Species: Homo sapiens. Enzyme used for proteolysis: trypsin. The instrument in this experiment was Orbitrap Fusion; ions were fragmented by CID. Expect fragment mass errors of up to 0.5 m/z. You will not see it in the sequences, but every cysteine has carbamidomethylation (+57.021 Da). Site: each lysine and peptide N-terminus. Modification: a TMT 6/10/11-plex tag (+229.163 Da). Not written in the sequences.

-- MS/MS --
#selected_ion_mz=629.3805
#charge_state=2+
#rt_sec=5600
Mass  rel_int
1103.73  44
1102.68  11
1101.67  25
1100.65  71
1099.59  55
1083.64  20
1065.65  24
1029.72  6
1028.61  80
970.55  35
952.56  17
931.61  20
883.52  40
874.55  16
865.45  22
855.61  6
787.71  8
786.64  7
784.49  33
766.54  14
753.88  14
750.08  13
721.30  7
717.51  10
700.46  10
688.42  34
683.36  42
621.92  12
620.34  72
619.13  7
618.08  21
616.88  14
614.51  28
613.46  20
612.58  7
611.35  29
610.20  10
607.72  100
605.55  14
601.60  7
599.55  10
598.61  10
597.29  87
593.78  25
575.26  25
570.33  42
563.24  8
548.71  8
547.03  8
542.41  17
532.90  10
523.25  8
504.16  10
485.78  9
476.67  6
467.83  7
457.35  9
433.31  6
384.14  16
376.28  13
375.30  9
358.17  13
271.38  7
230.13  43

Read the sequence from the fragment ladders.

With a charge of 2+, the precursor at m/z 629.3805 amounts to 1256.746 Da as a neutral molecule.

y ladder, read from the C-terminal end, beginning with water plus a proton (19.018):
y 375.30: +356.28 = a gap of unknown composition
y 575.26: +199.96 = possibly A + E, or L/I + S, or T + V
y 688.42: +113.16 = L/I
y 874.55: +186.13 = W
y 931.61: +57.06 = G
The gap from the last y ion to the whole peptide (MH+) is 326.14, which corresponds to P with the terminal +229.16

b ions in order from the N-terminus, measured from a proton (1.007):
b2 384.14: +383.13 = possibly G + P, after taking off the terminal +229.16
b3 570.33: +186.19 = W
b4 683.36: +113.03 = L/I
b5 784.49: +101.13 = T
b6 883.52: +99.03 = V
b7 970.55: +87.03 = S
b8 1083.64: +113.09 = L/I
Last b ion to MH+ minus water: 156.10 = R

The matched peptide reads PGWLTVSLR and has a calculated mass of 1256.744 Da. These steps cannot tell L from I.

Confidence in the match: 99%
Peak identities: 375.30 (y3) | 575.26 (y5) | 688.42 (y6) | 874.55 (y7) | 931.61 (y8) | 384.14 (b2) | 570.33 (b3) | 683.36 (b4) | 784.49 (b5) | 883.52 (b6) | 970.55 (b7) | 1083.64 (b8) | 358.17 (y3-NH3) | 766.54 (b5-H2O) | 865.45 (b6-H2O) | 952.56 (b7-H2O) | 1065.65 (b8-H2O) | 542.41 (a3) | 855.61 (a6) | 457.35 (y4-NH3 or y8-H2O++) | 620.34 (parent-H2O++)